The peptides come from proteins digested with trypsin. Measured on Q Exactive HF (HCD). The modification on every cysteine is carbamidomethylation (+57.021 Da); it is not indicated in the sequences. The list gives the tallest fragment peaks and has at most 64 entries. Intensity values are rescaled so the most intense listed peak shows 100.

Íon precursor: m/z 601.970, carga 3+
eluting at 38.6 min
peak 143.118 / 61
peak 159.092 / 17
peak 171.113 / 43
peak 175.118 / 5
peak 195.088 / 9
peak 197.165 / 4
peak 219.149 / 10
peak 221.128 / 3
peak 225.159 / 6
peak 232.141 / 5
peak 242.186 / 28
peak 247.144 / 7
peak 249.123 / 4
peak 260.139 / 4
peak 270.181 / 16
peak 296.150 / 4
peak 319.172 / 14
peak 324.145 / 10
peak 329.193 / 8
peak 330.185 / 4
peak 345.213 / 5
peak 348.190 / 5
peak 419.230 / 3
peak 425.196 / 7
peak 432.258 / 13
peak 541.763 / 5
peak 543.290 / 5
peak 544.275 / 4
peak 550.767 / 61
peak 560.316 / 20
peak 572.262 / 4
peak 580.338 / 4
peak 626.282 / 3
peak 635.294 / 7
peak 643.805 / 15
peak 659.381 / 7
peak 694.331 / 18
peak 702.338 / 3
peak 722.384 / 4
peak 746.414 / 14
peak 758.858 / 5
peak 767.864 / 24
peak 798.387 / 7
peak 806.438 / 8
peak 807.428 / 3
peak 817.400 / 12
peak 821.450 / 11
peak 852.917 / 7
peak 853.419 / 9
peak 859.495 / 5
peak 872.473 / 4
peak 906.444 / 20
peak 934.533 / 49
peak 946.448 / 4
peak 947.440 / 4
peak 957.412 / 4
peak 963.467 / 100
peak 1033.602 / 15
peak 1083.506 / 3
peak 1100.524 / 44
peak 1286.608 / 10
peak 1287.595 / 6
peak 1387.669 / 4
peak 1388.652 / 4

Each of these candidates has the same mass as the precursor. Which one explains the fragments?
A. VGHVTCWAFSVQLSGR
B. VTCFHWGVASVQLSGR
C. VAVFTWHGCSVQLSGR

It is C, VAVFTWHGCSVQLSGR.

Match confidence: very high
Fragment matches:
143.118: a2
159.092: imm W
171.113: b2
175.118: y1
195.088: int. HG
219.149: int. VF-CO
221.128: int. FT-CO
232.141: y2
242.186: a3
247.144: int. VF
249.123: int. FT
270.181: b3
296.150: int. WH-CO
319.172: y3
324.145: int. WH
348.190: int. VFT
419.230: int. AVFT
425.196: int. TWH
432.258: y4
541.763: y10-H2O 2+
543.290: y5-NH3
550.767: y10 2+
560.316: y5
572.262: int. FTWH
635.294: y11-NH3 2+
643.805: y11 2+
659.381: y6
694.331: y12 2+
746.414: y7
758.858: y13-H2O 2+
767.864: y13 2+
817.400: y14 2+
852.917: y15 2+
853.419: y15 2+ 13C
906.444: y8
946.448: y9-NH3
963.467: y9
1083.506: y10-NH3
1100.524: y10
1286.608: y11